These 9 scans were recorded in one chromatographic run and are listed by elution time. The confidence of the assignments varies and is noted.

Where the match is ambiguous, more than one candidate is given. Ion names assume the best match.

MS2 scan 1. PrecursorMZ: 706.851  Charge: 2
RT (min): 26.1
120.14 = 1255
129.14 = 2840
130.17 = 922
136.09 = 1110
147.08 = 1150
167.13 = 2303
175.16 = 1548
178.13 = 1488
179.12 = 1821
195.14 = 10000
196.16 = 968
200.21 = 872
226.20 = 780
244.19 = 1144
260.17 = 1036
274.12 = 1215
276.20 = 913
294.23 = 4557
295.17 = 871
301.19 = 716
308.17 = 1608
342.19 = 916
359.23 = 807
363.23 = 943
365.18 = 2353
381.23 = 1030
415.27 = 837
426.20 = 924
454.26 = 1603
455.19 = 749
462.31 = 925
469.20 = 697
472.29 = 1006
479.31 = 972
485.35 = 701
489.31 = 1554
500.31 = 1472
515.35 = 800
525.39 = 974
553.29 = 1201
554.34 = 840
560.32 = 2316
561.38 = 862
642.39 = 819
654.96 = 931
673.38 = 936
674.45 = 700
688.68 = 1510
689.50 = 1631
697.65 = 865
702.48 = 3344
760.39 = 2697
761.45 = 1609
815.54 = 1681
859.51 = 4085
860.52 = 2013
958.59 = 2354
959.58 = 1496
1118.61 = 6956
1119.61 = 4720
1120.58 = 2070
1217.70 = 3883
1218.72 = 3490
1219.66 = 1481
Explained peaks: b(2) = 195.14; y(10) = 1118.61; y(10) isotope = 1119.61; b(3) = 294.23; y(8) = 859.51; y(11) = 1217.70; y(11) isotope = 1218.72; y(7) = 760.39; y(9) = 958.59; y(5) = 560.32; a(2) = 167.13; y(8) isotope = 860.52; y(7) isotope = 761.45; b(4) = 454.26; y(4) = 489.31; y(1) = 175.16; y(9) isotope = 959.58; b(5) = 553.29; y(4)-NH3 = 472.29; a(5) = 525.39; y(6) = 673.38; b(9) 2+ = 462.31; a(4) = 426.20; b(3)-H2O = 276.20; precursor-H2O 2+ = 697.65; y(5) isotope = 561.38; y(3)-NH3 = 415.27
Sequence: GHVC(cam)VVSIAGPC(cam)R isolated at M+1 (near certain)
Modifications: carbamidomethylation on C4 and carbamidomethylation on C12; Formula: C58H98N20O17S2; Calculated monoisotopic mass: 1410.6860 Da; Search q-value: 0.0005; Precursor neutral mass: 1411.687 Da (M+1 peak)

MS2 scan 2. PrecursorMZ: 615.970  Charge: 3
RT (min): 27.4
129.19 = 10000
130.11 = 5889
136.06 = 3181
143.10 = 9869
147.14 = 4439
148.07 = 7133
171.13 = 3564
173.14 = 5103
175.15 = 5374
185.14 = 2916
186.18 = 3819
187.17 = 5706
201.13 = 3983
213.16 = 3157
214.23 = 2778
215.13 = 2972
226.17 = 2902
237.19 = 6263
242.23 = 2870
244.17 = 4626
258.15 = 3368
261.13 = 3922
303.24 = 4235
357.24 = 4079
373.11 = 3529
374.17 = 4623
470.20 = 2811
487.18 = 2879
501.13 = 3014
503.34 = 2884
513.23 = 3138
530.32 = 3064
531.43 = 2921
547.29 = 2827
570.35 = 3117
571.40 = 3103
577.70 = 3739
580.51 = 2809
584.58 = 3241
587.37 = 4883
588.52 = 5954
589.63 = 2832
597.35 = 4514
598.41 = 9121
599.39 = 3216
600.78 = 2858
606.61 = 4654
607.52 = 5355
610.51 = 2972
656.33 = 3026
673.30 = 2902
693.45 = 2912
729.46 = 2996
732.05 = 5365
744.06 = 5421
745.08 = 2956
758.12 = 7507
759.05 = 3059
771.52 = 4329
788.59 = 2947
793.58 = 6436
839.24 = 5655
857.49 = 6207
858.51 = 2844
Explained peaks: b(16) 2+ = 793.58; y(1) = 147.14; y(3) or b(3) = 373.11; y(10) 2+ = 513.23; b(12) 2+ = 610.51; y(2)-H2O = 242.23; y(12) 2+ = 600.78; y(9) 2+ = 470.20
Sequence: EENEGSSSSGVRPGVILQ isolated at M+1 (toss-up); DVQHPPGQEMQPEKPK isolated at M+1 (long shot)
More than one peptide fits the precursor and some of the fragments.
Precursor neutral mass: 1844.888 Da (M+1 peak)

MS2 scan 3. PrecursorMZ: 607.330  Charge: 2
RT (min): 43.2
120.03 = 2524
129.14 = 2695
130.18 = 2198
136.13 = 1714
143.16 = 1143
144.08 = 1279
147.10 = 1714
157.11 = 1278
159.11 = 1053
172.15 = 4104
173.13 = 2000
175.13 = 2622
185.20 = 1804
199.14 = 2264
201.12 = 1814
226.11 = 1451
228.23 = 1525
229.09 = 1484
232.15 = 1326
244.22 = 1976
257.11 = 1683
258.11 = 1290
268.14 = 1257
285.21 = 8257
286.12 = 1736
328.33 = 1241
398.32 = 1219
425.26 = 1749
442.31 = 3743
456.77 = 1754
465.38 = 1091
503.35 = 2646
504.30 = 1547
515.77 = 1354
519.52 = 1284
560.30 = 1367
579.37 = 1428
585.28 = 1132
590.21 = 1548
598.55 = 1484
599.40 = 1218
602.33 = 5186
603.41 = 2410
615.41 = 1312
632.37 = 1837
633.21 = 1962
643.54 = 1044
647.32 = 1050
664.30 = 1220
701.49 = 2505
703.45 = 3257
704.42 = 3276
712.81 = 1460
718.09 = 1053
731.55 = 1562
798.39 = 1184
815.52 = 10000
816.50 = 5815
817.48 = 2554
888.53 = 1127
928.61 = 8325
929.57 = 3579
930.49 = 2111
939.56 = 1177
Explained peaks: y(7) = 815.52; y(8) = 928.61; b(3) = 285.21; y(7) isotope = 816.50; y(5) = 602.33; b(2) = 172.15; y(4) = 442.31; y(8) isotope = 929.57; y(1) = 175.13; y(6) = 701.49; y(5) isotope = 603.41; y(4)-NH3 = 425.26; y(2) = 232.15; a(2) = 144.08; b(3)-NH3 = 268.14; b(4) = 398.32
Sequence: NGLINVC(cam)PIGR isolated at M+1 (near certain)
Modifications: carbamidomethylation on C7; Formula: C51H89N17O15S; Calculated monoisotopic mass: 1211.6445 Da; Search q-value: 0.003; Precursor neutral mass: 1212.645 Da (M+1 peak)

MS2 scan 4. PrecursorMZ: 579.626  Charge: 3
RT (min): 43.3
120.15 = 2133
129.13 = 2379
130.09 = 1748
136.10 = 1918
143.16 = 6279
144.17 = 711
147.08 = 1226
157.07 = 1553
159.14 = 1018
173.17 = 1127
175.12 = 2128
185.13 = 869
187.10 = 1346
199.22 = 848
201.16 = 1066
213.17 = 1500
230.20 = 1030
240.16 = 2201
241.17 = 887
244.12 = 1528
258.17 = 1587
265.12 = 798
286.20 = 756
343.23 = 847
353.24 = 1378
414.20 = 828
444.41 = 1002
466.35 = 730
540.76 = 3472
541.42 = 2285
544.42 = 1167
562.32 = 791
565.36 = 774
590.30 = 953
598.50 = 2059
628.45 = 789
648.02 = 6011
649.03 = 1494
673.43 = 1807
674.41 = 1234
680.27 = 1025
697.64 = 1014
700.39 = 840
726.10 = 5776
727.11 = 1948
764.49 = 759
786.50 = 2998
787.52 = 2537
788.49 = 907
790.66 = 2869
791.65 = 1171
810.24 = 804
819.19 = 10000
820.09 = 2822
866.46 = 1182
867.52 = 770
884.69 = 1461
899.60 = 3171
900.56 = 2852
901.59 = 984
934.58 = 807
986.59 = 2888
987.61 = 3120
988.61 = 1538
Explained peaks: y(15) 2+ = 819.19; y(11) 2+ = 648.02; y(13) 2+ = 726.10; y(9) 2+ = 540.76; y(14) 2+ = 790.66; a(2) = 129.13; Imm-F = 120.15; y(1) = 175.12; y(10) 2+ = 598.50; a(3) = 258.17; b(2) or y(1)-H2O = 157.07; y(12) 2+ = 697.64; y(3) = 444.41; b(4) = 343.23; b(3) = 286.20
Sequence: VGEGVVDFASESDLRR isolated at M+1 (near certain)
Modifications: none; Formula: C73H118N22O27; Calculated monoisotopic mass: 1734.8537 Da; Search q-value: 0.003; Precursor neutral mass: 1735.856 Da (M+1 peak)

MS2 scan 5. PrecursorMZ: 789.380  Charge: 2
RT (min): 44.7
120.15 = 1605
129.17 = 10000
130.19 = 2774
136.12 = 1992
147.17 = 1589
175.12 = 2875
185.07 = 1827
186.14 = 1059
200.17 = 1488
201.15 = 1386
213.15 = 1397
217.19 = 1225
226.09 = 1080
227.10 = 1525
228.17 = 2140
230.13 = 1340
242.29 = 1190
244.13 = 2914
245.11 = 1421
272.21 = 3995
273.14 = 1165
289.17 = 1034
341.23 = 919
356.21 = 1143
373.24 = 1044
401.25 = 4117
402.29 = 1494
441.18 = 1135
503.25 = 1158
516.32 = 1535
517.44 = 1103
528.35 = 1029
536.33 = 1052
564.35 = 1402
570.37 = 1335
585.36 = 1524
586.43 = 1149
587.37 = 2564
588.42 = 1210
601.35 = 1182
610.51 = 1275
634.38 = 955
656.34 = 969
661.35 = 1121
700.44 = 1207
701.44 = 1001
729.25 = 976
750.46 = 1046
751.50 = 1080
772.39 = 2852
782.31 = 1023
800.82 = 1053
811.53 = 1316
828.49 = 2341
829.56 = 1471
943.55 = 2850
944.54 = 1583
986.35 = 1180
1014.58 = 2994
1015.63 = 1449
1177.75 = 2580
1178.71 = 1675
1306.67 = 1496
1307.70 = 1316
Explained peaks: a(1) = 129.17; b(3) = 401.25; b(2) = 272.21; y(9) = 1014.58; a(2) = 244.13; y(1) = 175.12; y(8) = 943.55; y(10) = 1177.75; y(5) = 587.37; y(7) = 828.49; Imm-Y = 136.12; y(10) isotope = 1178.71; y(8) isotope = 944.54; y(4) = 516.32; y(11) = 1306.67; y(3) = 402.29; y(7) isotope = 829.56; y(9) isotope = 1015.63; b(4) = 564.35; y(5)-NH3 = 570.37; y(7)-NH3 = 811.53; y(11) isotope = 1307.70; y(5) isotope = 588.42; y(6) = 700.44; a(4) = 536.33; b(6) = 750.46; a(3) = 373.24; y(2) = 289.17
Sequence: (cam)-VDEYADQIANLNR (likely)
Precursor neutral mass: 1576.745 Da

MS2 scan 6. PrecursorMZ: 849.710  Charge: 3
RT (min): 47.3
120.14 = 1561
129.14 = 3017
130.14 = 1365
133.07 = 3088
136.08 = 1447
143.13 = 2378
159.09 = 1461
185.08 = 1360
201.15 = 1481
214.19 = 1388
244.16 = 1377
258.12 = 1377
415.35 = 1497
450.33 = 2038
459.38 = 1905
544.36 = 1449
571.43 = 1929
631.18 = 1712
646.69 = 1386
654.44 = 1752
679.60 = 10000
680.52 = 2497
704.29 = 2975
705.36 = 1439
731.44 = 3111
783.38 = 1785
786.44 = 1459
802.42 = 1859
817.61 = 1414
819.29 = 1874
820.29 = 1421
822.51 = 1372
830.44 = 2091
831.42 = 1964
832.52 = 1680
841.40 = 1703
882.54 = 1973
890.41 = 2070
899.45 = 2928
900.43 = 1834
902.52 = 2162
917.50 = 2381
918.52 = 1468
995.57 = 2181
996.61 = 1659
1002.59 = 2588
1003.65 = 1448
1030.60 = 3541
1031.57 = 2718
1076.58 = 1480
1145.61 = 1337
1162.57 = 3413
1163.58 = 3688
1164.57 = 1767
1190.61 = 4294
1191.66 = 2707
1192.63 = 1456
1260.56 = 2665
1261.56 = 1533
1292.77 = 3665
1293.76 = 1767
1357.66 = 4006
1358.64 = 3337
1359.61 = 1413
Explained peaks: y(12) 2+ = 679.60; b(11) = 1190.61; y(12) = 1357.66; y(10) = 1163.58; b(10) = 1030.60; y(12) isotope = 1358.64; b(7) = 731.44; y(1)-H2O = 129.14; y(6) = 704.29; b(9)-H2O = 899.45; b(10) isotope = 1031.57; b(11) isotope = 1191.66; y(11) = 1260.56; b(18) 2+ or a(10) = 1002.59; b(9) = 917.50; b(8) = 830.44; y(8) = 890.41; b(6) = 571.43; b(9) 2+ = 459.38; y(7) = 819.29; y(7)-NH3 or a(8) = 802.42; y(10) isotope = 1164.57; y(11) 2+ = 631.18; y(11) isotope = 1261.56; b(4) = 415.35; y(9) = 1076.58; b(9) isotope = 918.52; Imm-W = 159.09; y(5) = 544.36; b(2) 2+ = 136.08; y(6) isotope = 705.36; b(1) = 214.19; y(4) 2+ = 244.16; y(2)-H2O or b(5) 2+ = 258.12
Sequence: (cam)-RGGSVGC(cam)VSLC(cam)PPSWADC(cam)GPNEK (toss-up)
Precursor neutral mass: 2546.108 Da

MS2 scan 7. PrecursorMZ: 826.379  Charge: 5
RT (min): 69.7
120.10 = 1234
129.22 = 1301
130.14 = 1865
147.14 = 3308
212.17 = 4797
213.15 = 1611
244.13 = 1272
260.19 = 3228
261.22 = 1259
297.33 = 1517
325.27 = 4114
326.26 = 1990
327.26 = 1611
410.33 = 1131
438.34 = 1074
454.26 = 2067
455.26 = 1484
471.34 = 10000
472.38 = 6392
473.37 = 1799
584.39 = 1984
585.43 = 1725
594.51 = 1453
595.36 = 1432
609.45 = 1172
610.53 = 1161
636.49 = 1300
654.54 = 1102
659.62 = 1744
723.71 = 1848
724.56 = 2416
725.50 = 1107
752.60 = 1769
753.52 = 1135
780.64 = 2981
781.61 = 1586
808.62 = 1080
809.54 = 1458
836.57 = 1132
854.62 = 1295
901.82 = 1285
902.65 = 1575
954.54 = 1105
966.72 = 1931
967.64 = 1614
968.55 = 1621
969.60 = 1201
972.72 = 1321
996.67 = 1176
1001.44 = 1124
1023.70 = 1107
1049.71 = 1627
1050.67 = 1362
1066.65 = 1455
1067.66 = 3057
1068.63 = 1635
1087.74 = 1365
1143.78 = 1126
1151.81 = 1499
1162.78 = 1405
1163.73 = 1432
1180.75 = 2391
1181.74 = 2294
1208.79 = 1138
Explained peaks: -
Sequence: no confident match
Precursor neutral mass: 4126.859 Da

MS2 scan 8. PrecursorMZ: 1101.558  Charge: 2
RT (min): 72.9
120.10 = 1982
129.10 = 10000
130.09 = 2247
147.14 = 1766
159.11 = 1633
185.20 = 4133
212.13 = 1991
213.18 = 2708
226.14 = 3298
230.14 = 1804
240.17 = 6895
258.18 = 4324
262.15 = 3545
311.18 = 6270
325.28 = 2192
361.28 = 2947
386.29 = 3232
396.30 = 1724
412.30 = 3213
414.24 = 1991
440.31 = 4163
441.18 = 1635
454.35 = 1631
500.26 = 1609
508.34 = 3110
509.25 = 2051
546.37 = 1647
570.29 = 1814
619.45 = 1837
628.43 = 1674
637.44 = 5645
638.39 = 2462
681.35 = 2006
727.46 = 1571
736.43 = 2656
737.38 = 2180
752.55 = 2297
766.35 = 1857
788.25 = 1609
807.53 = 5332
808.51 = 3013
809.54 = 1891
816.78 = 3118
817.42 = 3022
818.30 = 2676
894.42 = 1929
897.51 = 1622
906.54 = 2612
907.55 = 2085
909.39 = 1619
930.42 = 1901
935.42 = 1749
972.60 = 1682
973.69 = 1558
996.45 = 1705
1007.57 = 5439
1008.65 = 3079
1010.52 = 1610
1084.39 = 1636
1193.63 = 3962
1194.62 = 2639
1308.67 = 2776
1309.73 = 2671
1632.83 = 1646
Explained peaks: a(1) = 129.10; b(2)-H2O = 240.17; b(3)-H2O = 311.18; y(5) = 637.44; y(9) = 1007.57; y(7) = 807.53; b(2) = 258.18; y(10) = 1193.63; y(2) = 262.15; b(4) = 386.29; y(14) 2+ = 816.78; y(4) = 508.34; y(9) isotope = 1008.65; y(7) isotope = 808.51; y(3) = 361.28; y(11) = 1308.67; y(11) isotope = 1309.73; y(6) = 736.43; y(10) isotope = 1194.62; y(8) = 906.54; y(5) isotope = 638.39; Imm-F = 120.10; b(9) = 894.42; y(5)-H2O = 619.45; b(6) = 570.29; a(2) = 230.14; y(1) = 147.14; y(14) = 1632.83; Imm-W = 159.11
Sequence: (cam)-VTAGPSPNLDWTVAVEFVDK (likely)
Precursor neutral mass: 2201.101 Da

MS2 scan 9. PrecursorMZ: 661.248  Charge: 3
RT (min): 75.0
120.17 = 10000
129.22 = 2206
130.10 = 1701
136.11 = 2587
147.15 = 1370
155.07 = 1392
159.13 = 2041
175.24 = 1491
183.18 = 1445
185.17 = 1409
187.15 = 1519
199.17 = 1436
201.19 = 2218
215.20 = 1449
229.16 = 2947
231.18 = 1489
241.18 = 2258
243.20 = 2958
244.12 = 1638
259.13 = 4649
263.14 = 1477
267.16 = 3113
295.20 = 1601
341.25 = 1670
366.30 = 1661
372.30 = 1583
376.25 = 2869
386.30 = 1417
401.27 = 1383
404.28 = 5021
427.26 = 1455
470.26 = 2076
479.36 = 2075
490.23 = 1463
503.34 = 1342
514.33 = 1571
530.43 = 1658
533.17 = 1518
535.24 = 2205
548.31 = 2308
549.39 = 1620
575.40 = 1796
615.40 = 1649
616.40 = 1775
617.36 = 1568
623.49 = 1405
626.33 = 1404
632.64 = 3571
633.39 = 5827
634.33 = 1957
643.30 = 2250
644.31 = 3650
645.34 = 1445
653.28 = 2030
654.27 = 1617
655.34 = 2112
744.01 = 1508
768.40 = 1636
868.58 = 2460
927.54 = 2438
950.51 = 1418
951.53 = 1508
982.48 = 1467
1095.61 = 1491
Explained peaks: -
Sequence: none found
Precursor neutral mass: 1980.722 Da

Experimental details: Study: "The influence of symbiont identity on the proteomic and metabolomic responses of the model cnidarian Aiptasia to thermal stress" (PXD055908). Species sampled: Exaiptasia diaphana. enzyme=trypsin. Mass spectrometer: Orbitrap Fusion Lumos. Fragmentation method: HCD. The fragment scans are low resolution (about ±0.5 m/z).